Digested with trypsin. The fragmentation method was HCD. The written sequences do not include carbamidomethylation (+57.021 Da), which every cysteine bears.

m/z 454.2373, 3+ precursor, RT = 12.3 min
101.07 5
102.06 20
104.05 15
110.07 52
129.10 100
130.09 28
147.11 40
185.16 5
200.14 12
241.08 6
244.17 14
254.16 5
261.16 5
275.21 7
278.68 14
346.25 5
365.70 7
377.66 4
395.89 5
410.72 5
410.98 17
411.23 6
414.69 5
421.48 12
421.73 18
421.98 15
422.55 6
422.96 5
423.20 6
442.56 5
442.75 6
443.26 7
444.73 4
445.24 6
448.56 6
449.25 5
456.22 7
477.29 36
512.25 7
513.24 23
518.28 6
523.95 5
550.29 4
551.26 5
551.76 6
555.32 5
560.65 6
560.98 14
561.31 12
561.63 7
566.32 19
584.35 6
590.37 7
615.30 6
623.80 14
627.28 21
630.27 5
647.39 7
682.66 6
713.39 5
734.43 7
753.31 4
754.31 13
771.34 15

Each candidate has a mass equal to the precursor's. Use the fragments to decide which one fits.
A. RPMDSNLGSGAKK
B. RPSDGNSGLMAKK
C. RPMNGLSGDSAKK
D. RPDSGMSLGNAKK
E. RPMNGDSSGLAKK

Selected: B, RPSDGNSGLMAKK. Matched b and y ions by option: 4 for A, 12 for B, 4 for C, 6 for D and 4 for E.

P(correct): 99%
Peak assignments: 104.05 immonium M | 129.10 y1-H2O | 130.09 y1-NH3 | 147.11 y1 | 254.16 b2 | 275.21 y2 | 346.25 y3 | 377.66 b8-NH3++ | 444.73 y9-NH3++ | 448.56 precursor-NH3+++ | 456.22 b4 | 477.29 y4 | 513.24 b5 | 590.37 y5 | 627.28 b6 | 647.39 y6 | 734.43 y7 | 754.31 b8-NH3 | 771.34 b8